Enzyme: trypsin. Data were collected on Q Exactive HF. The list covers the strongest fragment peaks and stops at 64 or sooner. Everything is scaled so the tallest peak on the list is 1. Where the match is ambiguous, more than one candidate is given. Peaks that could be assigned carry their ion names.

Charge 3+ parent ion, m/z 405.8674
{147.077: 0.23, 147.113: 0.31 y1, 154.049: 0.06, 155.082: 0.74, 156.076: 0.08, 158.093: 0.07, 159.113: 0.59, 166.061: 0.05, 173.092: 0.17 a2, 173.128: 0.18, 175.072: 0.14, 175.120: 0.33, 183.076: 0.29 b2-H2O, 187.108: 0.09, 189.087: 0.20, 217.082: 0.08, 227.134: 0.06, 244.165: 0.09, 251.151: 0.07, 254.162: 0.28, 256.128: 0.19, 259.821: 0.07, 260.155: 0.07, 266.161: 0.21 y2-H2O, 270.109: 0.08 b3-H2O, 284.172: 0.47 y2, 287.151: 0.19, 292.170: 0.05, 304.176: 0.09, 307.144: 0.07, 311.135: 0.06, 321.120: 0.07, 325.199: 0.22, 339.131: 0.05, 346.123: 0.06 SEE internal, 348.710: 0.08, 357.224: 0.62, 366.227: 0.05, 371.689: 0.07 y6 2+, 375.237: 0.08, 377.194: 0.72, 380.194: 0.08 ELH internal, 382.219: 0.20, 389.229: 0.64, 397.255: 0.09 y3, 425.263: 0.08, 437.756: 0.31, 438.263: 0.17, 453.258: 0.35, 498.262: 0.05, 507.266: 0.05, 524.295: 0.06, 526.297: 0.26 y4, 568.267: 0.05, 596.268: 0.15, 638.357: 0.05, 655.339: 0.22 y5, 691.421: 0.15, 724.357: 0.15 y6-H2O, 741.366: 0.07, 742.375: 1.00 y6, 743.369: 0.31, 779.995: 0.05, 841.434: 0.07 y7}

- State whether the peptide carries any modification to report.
  Modifications to report: none.

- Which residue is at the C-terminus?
  K = lysine.

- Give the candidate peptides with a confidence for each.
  {"EASSVSEELHK": "secure, 99%"}

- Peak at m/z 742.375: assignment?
  m/z 742.375 corresponds to y6, i.e. the last 6 residues (SEELHK), charge 1+.

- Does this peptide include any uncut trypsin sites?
  Count: 0.

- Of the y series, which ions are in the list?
  y1, y2, y3, y4, y5, y6 and y7.